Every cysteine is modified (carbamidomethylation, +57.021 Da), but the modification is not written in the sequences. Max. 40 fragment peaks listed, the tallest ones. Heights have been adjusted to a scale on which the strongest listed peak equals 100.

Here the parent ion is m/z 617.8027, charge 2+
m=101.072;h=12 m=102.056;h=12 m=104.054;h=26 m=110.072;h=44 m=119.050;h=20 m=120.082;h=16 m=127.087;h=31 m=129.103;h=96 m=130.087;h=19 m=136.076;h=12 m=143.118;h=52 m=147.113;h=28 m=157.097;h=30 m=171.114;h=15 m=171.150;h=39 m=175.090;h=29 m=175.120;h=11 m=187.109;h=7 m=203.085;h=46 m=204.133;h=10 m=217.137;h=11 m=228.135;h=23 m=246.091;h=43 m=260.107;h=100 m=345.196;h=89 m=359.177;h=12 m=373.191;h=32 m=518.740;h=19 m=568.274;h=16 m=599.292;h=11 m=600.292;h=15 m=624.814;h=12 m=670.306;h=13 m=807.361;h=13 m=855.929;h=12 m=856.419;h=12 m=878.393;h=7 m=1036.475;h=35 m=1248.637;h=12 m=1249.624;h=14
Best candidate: VVGTAHFSDSSK
Probability: 0.90
Molecular formula: C53H83N15O19
Calculated monoisotopic mass: 1233.5990 Da
Error: -6.6 ppm
Explained intensity: 32%
Bonds covered: 5 of 11
Neutral mass: 1233.591 Da
Specificity: one end was not made by the enzyme
Peak labels:
m=101.072;h=12(unknown) m=102.056;h=12(unknown) m=104.054;h=26(unknown) m=110.072;h=44(H immonium) m=119.050;h=20(unknown) m=120.082;h=16(F immonium) m=127.087;h=31(unknown) m=129.103;h=96(y(1)-H2O) m=130.087;h=19(y(1)-NH3) m=136.076;h=12(unknown) m=143.118;h=52(unknown) m=147.113;h=28(y(1)) m=157.097;h=30(unknown) m=171.114;h=15(unknown) m=171.150;h=39(a(2)) m=175.090;h=29(unknown) m=175.120;h=11(unknown) m=187.109;h=7(unknown) m=203.085;h=46(unknown) m=204.133;h=10(unknown) m=217.137;h=11(unknown) m=228.135;h=23(unknown) m=246.091;h=43(unknown) m=260.107;h=100(unknown) m=345.196;h=89(unknown) m=359.177;h=12(unknown) m=373.191;h=32(unknown) m=518.740;h=19(y(10) 2+) m=568.274;h=16(y(11) 2+) m=599.292;h=11(unknown) m=600.292;h=15(unknown) m=624.814;h=12(unknown) m=670.306;h=13(y(6)) m=807.361;h=13(y(7)) m=855.929;h=12(unknown) m=856.419;h=12(unknown) m=878.393;h=7(unknown) m=1036.475;h=35(y(10)) m=1248.637;h=12(unknown) m=1249.624;h=14(unknown)

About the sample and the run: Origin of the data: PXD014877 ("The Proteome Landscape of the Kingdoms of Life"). Conditions of this sample: organism: Gallus gallus; fraction: high-pH fraction 7. Protein cleavage by trypsin. Instrument = Q Exactive; fragmentation = HCD.